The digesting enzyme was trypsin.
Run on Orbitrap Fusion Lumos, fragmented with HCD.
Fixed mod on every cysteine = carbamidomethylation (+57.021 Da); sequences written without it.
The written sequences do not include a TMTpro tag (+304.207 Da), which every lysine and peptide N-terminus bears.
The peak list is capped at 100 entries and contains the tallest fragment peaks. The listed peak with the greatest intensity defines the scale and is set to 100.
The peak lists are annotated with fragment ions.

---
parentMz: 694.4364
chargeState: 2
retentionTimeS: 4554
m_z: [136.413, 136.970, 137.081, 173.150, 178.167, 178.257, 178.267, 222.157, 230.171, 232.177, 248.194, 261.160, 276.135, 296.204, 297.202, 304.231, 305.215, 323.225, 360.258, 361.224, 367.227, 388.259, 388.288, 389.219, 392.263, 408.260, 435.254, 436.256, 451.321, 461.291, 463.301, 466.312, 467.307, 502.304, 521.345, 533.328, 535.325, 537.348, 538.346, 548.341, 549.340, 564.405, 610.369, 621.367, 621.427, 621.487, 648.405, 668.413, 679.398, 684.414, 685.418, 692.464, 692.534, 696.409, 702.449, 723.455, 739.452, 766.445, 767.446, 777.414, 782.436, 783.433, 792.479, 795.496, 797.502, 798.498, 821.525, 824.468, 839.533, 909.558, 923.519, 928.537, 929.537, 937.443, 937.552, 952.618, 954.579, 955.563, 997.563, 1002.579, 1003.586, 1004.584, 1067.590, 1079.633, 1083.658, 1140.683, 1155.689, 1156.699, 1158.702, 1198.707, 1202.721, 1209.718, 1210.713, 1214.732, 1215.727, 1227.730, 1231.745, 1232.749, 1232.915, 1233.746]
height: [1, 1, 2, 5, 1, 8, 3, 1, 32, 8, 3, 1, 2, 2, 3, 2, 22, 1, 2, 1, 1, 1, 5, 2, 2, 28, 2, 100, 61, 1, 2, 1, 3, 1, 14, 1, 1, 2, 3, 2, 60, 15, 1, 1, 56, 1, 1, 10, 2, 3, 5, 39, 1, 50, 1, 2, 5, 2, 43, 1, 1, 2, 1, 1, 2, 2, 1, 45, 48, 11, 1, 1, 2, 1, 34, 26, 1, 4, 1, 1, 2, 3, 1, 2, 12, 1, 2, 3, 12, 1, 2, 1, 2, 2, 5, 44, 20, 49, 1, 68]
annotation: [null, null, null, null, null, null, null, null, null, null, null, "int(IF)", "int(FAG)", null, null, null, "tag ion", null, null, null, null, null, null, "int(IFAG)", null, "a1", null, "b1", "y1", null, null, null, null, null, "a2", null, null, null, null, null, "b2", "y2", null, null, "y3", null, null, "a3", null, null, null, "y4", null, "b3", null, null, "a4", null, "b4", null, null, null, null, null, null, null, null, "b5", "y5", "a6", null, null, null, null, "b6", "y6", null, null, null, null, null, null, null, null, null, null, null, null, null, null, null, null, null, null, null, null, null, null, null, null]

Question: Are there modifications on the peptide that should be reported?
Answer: Negative.

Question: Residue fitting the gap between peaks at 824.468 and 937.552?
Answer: For a gap of 113.084, the match is leucine or isoleucine (L/I), with residue mass 113.084.

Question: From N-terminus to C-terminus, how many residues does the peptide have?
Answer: Residues: 7.

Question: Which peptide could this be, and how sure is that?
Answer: MIFAGIK (prob. 0.99)

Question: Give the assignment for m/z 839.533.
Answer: The peak at m/z 839.533 comes from y5, that is, the last 5 residues (FAGIK), charge 1+.

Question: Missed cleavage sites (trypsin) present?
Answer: The peptide contains none.

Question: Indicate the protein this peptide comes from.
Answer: Cytochrome c, testis-specific (Cyct, P00015), residues 81 to 87; the same sequence is also encoded elsewhere (other genes: 3).